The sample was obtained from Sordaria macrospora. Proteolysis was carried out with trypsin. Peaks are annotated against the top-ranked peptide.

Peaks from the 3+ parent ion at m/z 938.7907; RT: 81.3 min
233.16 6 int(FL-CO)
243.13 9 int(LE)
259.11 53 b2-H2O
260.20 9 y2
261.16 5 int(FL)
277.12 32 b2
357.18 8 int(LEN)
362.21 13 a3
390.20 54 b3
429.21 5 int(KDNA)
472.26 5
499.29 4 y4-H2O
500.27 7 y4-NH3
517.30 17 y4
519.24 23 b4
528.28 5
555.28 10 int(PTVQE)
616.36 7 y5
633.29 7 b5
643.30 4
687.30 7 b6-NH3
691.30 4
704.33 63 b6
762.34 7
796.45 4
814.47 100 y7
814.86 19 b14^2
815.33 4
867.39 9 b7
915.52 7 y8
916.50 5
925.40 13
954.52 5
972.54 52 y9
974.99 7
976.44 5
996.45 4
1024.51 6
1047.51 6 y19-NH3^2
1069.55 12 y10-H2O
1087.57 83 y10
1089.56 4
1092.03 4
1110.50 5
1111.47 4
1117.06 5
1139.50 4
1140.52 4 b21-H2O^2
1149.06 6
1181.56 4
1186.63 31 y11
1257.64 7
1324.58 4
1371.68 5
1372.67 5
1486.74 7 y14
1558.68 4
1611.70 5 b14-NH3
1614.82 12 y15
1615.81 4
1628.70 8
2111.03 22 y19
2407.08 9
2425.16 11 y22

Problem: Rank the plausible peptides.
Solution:
1. [+42.0106]-SFLENAYSM[+15.9949]VKDNAVDGTPTVQELK | very strong

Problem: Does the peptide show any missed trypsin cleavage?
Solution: 1, on the C-terminal side of K11.

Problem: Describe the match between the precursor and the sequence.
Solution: The error is +2.6 ppm relative to the theoretical m/z of 938.7883.